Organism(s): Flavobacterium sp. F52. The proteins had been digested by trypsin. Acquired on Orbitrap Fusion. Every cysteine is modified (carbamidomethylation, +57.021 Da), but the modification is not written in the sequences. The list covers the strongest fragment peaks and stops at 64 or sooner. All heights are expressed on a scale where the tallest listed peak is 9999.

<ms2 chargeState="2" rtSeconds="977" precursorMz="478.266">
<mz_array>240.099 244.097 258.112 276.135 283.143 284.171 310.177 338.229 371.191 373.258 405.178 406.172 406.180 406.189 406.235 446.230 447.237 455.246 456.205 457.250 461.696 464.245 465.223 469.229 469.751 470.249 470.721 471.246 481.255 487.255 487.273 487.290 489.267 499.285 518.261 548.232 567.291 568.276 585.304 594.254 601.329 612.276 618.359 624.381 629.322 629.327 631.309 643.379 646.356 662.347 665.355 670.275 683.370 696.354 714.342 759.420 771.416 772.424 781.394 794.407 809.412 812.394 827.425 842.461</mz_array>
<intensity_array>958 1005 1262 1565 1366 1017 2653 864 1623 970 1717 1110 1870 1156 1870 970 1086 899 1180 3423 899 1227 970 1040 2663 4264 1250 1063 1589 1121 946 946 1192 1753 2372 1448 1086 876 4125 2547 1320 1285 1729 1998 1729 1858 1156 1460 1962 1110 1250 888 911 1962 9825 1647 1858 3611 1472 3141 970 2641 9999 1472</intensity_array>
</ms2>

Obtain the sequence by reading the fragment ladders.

Precursor at m/z 478.266 and 2+, hence neutral mass 954.517 Da.

y series from the C-terminal end, starting value H2O + H+ (19.018):
y2 310.177: +291.159 = a gap that could be K + Y
y3 457.250: +147.073 = F
y4 585.304: +128.054 = Q
y5 714.342: +129.038 = E
y6 827.425: +113.083 = L/I
Delta mass, final y ion to intact peptide (MH+): 128.10 = K

Reading from the N-terminal end, the b series starts at a proton (1.007):
b? 499.285: +498.278 = residues not identified by this step
b? 646.356: +147.071 = F
b? 809.412: +163.056 = Y
Beyond the last b ion, up to the whole peptide (MH+, less water): 128.10 = K

The assignment is KLEQFYK, and calculation gives its mass as 954.517 Da. Caveat: nothing in these steps tells L from I.

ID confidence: near certain, 99%
Peaks accounted for: 310.18 [y_2 +YK] | 457.25 [y_3 +F] | 585.30 [y_4 +Q] | 714.34 [y_5 +E] | 827.43 [y_6 +L] | 499.29 [b_4] | 646.36 [b_5 +F] | 809.41 [b_6 +Y] | 567.29 [y_4-H2O] | 568.28 [y_4-NH3] | 629.33 [b_5-NH3] | 618.36 [a_5] | 469.75 [prec-NH3++] | 371.19 [internal LEQ] | 405.18 [internal EQF] | 518.26 [internal LEQF]